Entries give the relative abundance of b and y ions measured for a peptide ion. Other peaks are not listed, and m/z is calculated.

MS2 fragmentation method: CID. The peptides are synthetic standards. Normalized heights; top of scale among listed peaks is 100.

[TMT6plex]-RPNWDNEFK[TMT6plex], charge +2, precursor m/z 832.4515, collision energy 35
766.4297|100 <y4>
898.4733|93 <b5>
1278.6316|44 <y8>
523.3442|26 <y2>
386.2713|18 <b1>
1141.5588|18 <b7>
881.4566|17 <y5>
376.2757|12 <y1>
1288.6272|7 <b8>
652.3867|5 <y3>
783.4464|5 <b4>
1012.5162|5 <b6>
1067.5359|5 <y6>
597.3670|4 <b3>
571.2830|2 <b7++>
639.8195|2 <y8++>
644.8173|2 <b8++>
449.7403|1 <b5++>

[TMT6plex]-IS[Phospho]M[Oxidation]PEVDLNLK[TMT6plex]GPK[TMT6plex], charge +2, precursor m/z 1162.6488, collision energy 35
975.0146|100 <b13++>
1114.7349|65 <y6>
1227.8190|45 <y7>
1097.4788|29 <b7>
473.3285|24 <y2>
1668.0096|22 <y11>
887.6078|16 <y4>
1000.6919|16 <y5>
1342.8458|12 <y8>
530.3500|11 <y3>
991.5253|11 <y13++>
376.2757|10 <y1>
982.4518|8 <b6>
834.5084|7 <y11++>
883.3834|6 <b5>
897.9775|6 <b11++>
908.0261|6 <y12++>
1441.9143|6 <y9>
343.2543|5 <b1>
1437.6898|5 <b10>
657.2880|4 <b3>
721.4608|4 <y9++>
926.4882|4 <b12++>
1210.5629|4 <b8>
1324.6057|4 <b9>
1815.0450|4 <y12>
671.9266|3 <y8++>
1570.9569|3 <y10>
1794.9478|3 <b11>
614.4131|2 <y7++>
785.9821|2 <y10++>
1949.0220|2 <b13>
510.2526|1 <b2>

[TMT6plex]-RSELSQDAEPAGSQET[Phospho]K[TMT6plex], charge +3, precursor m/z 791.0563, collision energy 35
523.2774|100 <b7++>
623.3173|96 <b9++>
949.9327|37 <y15++>
1245.6273|28 <b9>
707.3622|20 <b11++>
563.7708|19 <y8++>
671.8436|19 <b10++>
376.2757|17 <y1>
779.3890|15 <b13++>
1126.5343|15 <y8>
558.7960|14 <b8++>
907.9395|14 <b15++>
735.8729|13 <b12++>
473.3033|11 <b2>
843.4182|10 <b14++>
1029.4816|10 <y7>
1326.6140|10 <y10>
958.4444|8 <y6>
1045.5476|8 <b7>
602.3459|7 <b3>
663.8106|7 <y10++>
715.4300|6 <b4>
901.4230|5 <y5>
1116.5847|5 <b8>
686.3323|4 <y3>
814.3909|4 <y4>
301.6766|3 <b3++>
343.6698|3 <y3++>
465.7639|3 <b6++>
721.3241|3 <y11++>
785.3534|3 <y12++>
885.4114|3 <y14++>
930.5206|3 <b6>
993.4487|3 <y16++>
998.4465|3 <b16++>
358.2186|2 <b4++>
401.7346|2 <b5++>
451.2151|2 <y5++>
557.2897|2 <y2>
628.2921|2 <y9++>
1413.7172|2 <b11>
479.7258|1 <y6++>

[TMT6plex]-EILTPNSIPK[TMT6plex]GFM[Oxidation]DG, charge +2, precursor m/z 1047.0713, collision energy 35
996.5022|100 <y7>
686.4286|96 <b4>
1009.5553|92 <b14++>
1407.7140|75 <y11>
1097.6404|58 <b8>
585.3809|56 <b3>
472.2969|31 <b2>
878.5241|24 <b12++>
776.4792|23 <b10++>
952.0418|23 <b13++>
1508.7616|22 <y12>
359.2128|21 <b1>
984.5563|20 <b7>
1621.8457|11 <y13>
897.5243|8 <b6>
1109.5863|7 <y8>
1196.6183|7 <y9>
704.3606|6 <y11++>
804.9899|5 <b11++>
1734.9298|4 <y14>
754.8845|3 <y12++>
899.4494|3 <y6>
1310.6613|3 <y10>
783.4814|2 <b5>
867.9685|1 <y14++>

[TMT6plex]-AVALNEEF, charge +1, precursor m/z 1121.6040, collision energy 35
956.5250|100 <b7>
827.4824|64 <b6>
471.3128|37 <b3>
584.3969|36 <b4>
698.4398|36 <b5>
400.2757|24 <b2>
821.4039|2 <y7>

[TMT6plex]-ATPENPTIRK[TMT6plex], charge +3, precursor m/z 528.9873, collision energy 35
479.3058|100 <y6++>
628.3503|66 <b4>
592.3535|30 <y8++>
376.2757|28 <y1>
642.8773|22 <y9++>
402.2550|20 <b2>
742.3933|18 <b5>
605.3431|15 <b9++>
422.2843|10 <y5++>
301.2073|9 <b1>
499.3078|9 <b3>
323.2341|5 <y3++>
645.4609|5 <y3>
373.7579|4 <y4++>
843.5613|2 <y5>
940.4937|2 <b7>
266.6920|1 <y2++>
543.8271|1 <y7++>

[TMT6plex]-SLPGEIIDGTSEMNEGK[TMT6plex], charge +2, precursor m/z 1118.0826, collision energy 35
1054.5981|100 <b8>
1181.5670|90 <y9>
584.3605|40 <b4>
1805.8789|30 <y15>
713.4031|21 <b5>
1296.5939|17 <y10>
939.5712|14 <b7>
1023.4978|14 <y7>
1409.6780|14 <y11>
430.2863|13 <b2>
826.4872|13 <b6>
807.4232|12 <y5>
433.2972|11 <y2>
1522.7621|9 <y12>
903.4431|8 <y15++>
376.2757|6 <y1>
676.3827|6 <y4>
1212.6674|5 <b10>
936.4658|4 <y6>
959.9851|4 <y16++>
1428.7419|4 <b12>
1708.8260|4 <y14>
1802.8679|4 <b15>
317.2022|3 <b1>
562.3398|3 <y3>
854.9167|3 <y14++>
1559.7825|3 <b13>
1124.5455|2 <y8>
1651.8047|2 <y13>
1673.8253|2 <b14>
1918.9629|2 <y16>
1859.8894|1 <b16>

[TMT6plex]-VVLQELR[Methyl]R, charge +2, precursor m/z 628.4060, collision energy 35
798.4922|100 <b5>
1081.6931|82 <b7>
541.3911|56 <b3>
911.5764|36 <b6>
329.2386|30 <b1>
428.3070|24 <b2>
669.4497|24 <b4>
458.3198|20 <y3>
927.5734|13 <y7>
828.5050|8 <y6>
715.4210|5 <y5>
587.3624|4 <y4>
464.2903|3 <y7++>
345.2357|2 <y2>
175.1190|1 <y1>